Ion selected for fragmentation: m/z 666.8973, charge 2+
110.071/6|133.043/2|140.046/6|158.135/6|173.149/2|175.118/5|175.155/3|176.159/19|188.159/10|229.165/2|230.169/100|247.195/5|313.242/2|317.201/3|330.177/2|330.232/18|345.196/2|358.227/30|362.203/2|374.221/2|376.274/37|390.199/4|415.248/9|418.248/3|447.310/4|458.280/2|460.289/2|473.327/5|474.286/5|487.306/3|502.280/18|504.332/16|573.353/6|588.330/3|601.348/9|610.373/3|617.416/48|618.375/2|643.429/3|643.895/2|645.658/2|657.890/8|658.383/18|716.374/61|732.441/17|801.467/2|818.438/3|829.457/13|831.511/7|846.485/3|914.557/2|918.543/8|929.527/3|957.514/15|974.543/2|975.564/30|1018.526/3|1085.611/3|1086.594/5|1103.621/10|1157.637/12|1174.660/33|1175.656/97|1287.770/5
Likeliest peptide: [TMT6plex]-QGSVDLQK[TMT6plex]
Certainty: confident, 99%
Chemical formula: C52[13C]8H103N13[15N]2O18; Calculated mass: 1331.7815 Da; Share of listed intensity explained: 62%; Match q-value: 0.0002; From protein: RRM domain-containing protein (NEMVEDRAFT_v1g113484, A7SCN6); Neutral mass: 1331.780 Da
Annotated peaks:
110.071/6 = unassigned|133.043/2 = unassigned|140.046/6 = unassigned|158.135/6 = unassigned|173.149/2 = unassigned|175.118/5 = unassigned|175.155/3 = unassigned|176.159/19 = unassigned|188.159/10 = unassigned|229.165/2 = unassigned|230.169/100 = tag ion|247.195/5 = unassigned|313.242/2 = unassigned|317.201/3 = unassigned|330.177/2 = unassigned|330.232/18 = a1|345.196/2 = unassigned|358.227/30 = b1|362.203/2 = unassigned|374.221/2 = unassigned|376.274/37 = y1|390.199/4 = unassigned|415.248/9 = b2|418.248/3 = unassigned|447.310/4 = unassigned|458.280/2 = unassigned|460.289/2 = unassigned|473.327/5 = unassigned|474.286/5 = a3|487.306/3 = y2-NH3|502.280/18 = b3|504.332/16 = y2|573.353/6 = a4|588.330/3 = unassigned|601.348/9 = b4|610.373/3 = unassigned|617.416/48 = y3|618.375/2 = unassigned|643.429/3 = unassigned|643.895/2 = unassigned|645.658/2 = unassigned|657.890/8 = parent-H2O^2|658.383/18 = parent-NH3^2|716.374/61 = b5|732.441/17 = y4|801.467/2 = a6|818.438/3 = unassigned|829.457/13 = b6|831.511/7 = y5|846.485/3 = unassigned|914.557/2 = unassigned|918.543/8 = y6|929.527/3 = a7|957.514/15 = b7|974.543/2 = unassigned|975.564/30 = y7|1018.526/3 = unassigned|1085.611/3 = unassigned|1086.594/5 = unassigned|1103.621/10 = unassigned|1157.637/12 = unassigned|1174.660/33 = unassigned|1175.656/97 = unassigned|1287.770/5 = unassigned

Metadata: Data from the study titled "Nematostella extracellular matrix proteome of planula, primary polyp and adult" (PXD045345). In terms of species, the sample is from Nematostella vectensis. Recorded for this sample: material: decellularized mesoglea (extracellular matrix). The peptides result from digestion with trypsin. The instrument was Q Exactive.